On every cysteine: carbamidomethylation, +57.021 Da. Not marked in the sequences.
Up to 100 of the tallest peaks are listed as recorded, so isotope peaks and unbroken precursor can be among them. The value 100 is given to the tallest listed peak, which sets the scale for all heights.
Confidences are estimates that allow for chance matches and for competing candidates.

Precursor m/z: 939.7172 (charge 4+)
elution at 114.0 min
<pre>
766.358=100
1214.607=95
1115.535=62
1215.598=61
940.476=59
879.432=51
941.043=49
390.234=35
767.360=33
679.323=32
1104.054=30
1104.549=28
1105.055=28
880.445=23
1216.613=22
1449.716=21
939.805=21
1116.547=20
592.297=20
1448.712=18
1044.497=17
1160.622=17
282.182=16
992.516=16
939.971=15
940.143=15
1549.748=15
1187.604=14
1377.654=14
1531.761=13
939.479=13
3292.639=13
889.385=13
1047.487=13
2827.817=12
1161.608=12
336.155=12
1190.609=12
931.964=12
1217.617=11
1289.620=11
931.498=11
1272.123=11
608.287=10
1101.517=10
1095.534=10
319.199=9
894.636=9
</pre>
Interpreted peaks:
y3 +ATK	319.199
y4 +A	390.234
y6 +SD	592.297
y7 +S	679.323
y8 +S	766.358
y9 +L	879.432
y10 +L	992.516
y12 +PA	1160.622
y22²⁺	1104.054
b9	1044.497
b10 +A	1115.535
b11 +V	1214.607
b12 +Y	1377.654
b13 +A	1448.712
b14 +T	1549.748
y22-NH3²⁺	1095.534
b14-H2O	1531.761
b24-H2O²⁺	1289.620
internal PAL	282.182
internal YAT	336.155
y8 isotope	767.360
y22²⁺ isotope	1104.549
y22²⁺ 2nd isotope	1105.055
b10 isotope	1116.547
b13 isotope	1449.716
Peptide: LLTGYHTEEAVYATPNYGDRVSGTPALLSSSDAATK
ID confidence: probable
Modified residues: none | Calculated mass: 3754.8326 Da | Mass error: +1.9 ppm | Share of listed intensity explained: 62% | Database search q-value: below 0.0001 | Source protein: Uncharacterized protein (LtaPh_3522600, A0A640KTP1) | Location: 63-98 | Observed mass: 3754.840 Da | Order taken from the database: L1-E9, P15-T24, P25-A26, S31-D32, A34-K36

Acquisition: Species in the dataset: Leishmania tarentolae and Trypanosoma cruzi cruzi. Proteins were digested with trypsin. Peptides were fragmented with HCD and the spectra were recorded on Q Exactive.